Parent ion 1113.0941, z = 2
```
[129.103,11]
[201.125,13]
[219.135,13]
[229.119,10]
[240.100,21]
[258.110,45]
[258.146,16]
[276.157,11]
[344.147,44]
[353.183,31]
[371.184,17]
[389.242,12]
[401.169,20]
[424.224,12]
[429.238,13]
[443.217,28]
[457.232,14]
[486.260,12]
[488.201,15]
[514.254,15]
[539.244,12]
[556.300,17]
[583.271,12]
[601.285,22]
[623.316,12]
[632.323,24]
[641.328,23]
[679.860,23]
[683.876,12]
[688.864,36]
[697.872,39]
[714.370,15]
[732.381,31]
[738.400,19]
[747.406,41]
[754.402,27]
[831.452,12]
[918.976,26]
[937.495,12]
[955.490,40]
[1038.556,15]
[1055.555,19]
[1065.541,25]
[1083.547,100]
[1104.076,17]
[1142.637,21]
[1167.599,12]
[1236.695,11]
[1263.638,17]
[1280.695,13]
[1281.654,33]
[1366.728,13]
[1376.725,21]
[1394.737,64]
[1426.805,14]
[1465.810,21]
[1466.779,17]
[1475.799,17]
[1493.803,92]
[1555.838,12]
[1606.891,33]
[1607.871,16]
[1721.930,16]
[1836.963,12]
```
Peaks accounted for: 1083.547 -> b9+, 1493.803 -> b13+, 1394.737 -> b12+, 258.110 -> b2+, 344.147 -> int(LDD), 747.406 -> b13++, 955.490 -> b8+, 697.872 -> b12++, 688.864 -> b12-H2O++, 1281.654 -> b11+, 1606.891 -> b14+, 353.183 -> b3-H2O+, 732.381 -> y7+, 443.217 -> int(VLDD), 918.976 -> b16++, 1065.541 -> b9-H2O+, 632.323 -> b11-H2O++, 641.328 -> b11++, 601.285 -> y6-H2O+, 1142.637 -> y11+, 240.100 -> b2-H2O+, 1376.725 -> b12-H2O+, 1465.810 -> a13+, 401.169 -> int(DDLG), 1055.555 -> a9+, 738.400 -> b13-H2O++, 1475.799 -> b13-H2O+, 1263.638 -> b11-H2O+, 258.146 -> y3-H2O+, 1721.930 -> b15+, 714.370 -> y7-H2O+, 1426.805 -> y13+, 457.232 -> int(LDDL), 201.125 -> y2-H2O+, 219.135 -> y2+, 1555.838 -> y14+, 424.224 -> b4-H2O+, 389.242 -> y4+, 539.244 -> b5-H2O+, 486.260 -> y5-H2O+, 831.452 -> y8+, 276.157 -> y3+, 229.119 -> int(DL)
Sequence: EQLADLERQPTLVLDDLGSL
Estimated probability: 99%
Modifications: none
Error: +6.7 ppm
Matched intensity: 79%
Source protein: HAD-superfamily hydrolase, subfamily IIA (DVU_1941, Q72AQ1)
Protein's organism: Nitratidesulfovibrio vulgaris

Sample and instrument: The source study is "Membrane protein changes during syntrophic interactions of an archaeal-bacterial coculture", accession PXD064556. Organisms in this study: Nitratidesulfovibrio vulgaris str. Hildenborough and Methanococcus maripaludis S2. Sample conditions: material: whole cells; medium: CCMA medium, anaerobic, 37 °C; time: stationary phase. Peptides were generated by digestion with trypsin. For these measurements the instrument was Orbitrap Exploris 480 and fragmentation was done by HCD.